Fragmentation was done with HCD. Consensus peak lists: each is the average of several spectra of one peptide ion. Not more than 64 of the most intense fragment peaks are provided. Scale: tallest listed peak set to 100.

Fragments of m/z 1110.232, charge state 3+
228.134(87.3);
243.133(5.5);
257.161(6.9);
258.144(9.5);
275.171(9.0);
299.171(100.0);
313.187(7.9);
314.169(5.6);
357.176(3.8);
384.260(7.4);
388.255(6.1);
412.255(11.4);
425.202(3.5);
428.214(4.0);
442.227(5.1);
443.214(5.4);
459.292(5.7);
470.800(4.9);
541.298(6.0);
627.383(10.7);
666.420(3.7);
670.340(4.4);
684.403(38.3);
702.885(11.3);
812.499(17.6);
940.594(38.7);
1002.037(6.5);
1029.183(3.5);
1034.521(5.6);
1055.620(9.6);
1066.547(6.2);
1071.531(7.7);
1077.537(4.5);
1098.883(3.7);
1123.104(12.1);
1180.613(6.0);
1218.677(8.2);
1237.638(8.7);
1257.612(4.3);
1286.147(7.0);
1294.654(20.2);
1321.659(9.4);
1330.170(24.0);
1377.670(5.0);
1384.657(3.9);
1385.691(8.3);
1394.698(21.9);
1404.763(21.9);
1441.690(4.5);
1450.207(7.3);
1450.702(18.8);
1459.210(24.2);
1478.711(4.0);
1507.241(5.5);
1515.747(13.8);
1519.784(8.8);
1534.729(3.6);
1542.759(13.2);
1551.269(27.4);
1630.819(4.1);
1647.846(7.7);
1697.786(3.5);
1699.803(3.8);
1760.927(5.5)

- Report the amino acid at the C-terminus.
  Lysine, K.

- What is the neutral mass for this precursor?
  3327.674 Da, from (m/z − 1.00728) × 3.

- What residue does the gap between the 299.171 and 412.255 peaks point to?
  The residue mass of leucine or isoleucine (L/I) is 113.084, which matches the gap of 113.084.

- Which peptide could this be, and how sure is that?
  {"VQALEEANNDLENKIQDWYDKKGPAAIQK": "99%"}

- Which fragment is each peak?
  275.171 (y2) | 388.255 (y3) | 459.292 (y4) | 627.383 (y6) | 684.403 (y7) | 812.499 (y8) | 940.594 (y9) | 470.800 (y9(2+)) | 1055.620 (y10) | 1218.677 (y11) | 1404.763 (y12) | 702.885 (y12(2+)) | 1519.784 (y13) | 1647.846 (y14) | 1760.927 (y15) | 1002.037 (y17(2+)) | 1123.104 (y19(2+)) | 1180.613 (y20(2+)) | 1237.638 (y21(2+)) | 1294.654 (y22(2+)) | 1330.170 (y23(2+)) | 1394.698 (y24(2+)) | 1459.210 (y25(2+)) | 1515.747 (y26(2+)) | 1551.269 (y27(2+)) | 1034.521 (y27(3+)) | 228.134 (b2) | 299.171 (b3) | 412.255 (b4) | 541.298 (b5) | 670.340 (b6) | 257.161 (y2-18) | 258.144 (y2-17) | 1630.819 (y14-17) | 1286.147 (y22-17(2+)) | 1321.659 (y23-17(2+)) | 1385.691 (y24-18(2+)) | 1450.207 (y25-18(2+)) | 1450.702 (y25-17(2+)) | 1507.241 (y26-17(2+)) | 1542.759 (y27-17(2+)) | 384.260 (a4) | 243.133 (LE internal) | 313.187 (QAL internal) | 314.169 (ALE internal) | 357.176 (LEN internal) | 442.227 (QALE internal) | 443.214 (ALEE internal)